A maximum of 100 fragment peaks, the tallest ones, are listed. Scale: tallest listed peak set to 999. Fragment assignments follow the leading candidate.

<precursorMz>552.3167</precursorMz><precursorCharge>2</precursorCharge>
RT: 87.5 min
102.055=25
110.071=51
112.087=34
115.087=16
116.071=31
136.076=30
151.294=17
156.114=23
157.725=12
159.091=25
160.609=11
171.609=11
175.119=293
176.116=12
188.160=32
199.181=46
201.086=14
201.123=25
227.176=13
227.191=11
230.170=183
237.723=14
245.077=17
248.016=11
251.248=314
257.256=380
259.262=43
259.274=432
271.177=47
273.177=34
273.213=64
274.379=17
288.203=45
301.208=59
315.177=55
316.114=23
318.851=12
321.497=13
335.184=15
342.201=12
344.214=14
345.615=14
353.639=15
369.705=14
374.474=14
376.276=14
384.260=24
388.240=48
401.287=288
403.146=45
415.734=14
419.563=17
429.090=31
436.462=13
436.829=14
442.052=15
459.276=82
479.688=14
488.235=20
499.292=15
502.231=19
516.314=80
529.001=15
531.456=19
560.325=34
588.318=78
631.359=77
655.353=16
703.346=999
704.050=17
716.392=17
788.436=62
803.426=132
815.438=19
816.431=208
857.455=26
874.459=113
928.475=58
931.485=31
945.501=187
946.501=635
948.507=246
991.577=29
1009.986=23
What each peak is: 112.087 imm(R-NH3), 175.119 y1, 230.170 tag ion, 271.177 y2-NH3, 273.213 a1, 288.203 y2, 301.208 b1, 342.201 int DII, 384.260 y3-NH3, 401.287 y3, 403.146 int TE(cam)D, 499.292 y4-NH3, 516.314 y4, 560.325 a3, 588.318 b3, 703.346 b4, 788.436 a5, 803.426 y6, 816.431 b5
ID: (tmt)-ATE(cam)DIIR
Certainty: 0.30

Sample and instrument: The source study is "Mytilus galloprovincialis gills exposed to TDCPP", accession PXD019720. Species sampled: Mytilus galloprovincialis. Sample details: run type: fraction series; material: gills; mixed conditions: control, solvent control (acetone) and TDCPP 10 µg/L at 7 and 28 days; extract: high pH reversed-phase peptide fraction; fraction: fraction 2. For digestion, trypsin was used. The spectra were recorded on LTQ Orbitrap Elite.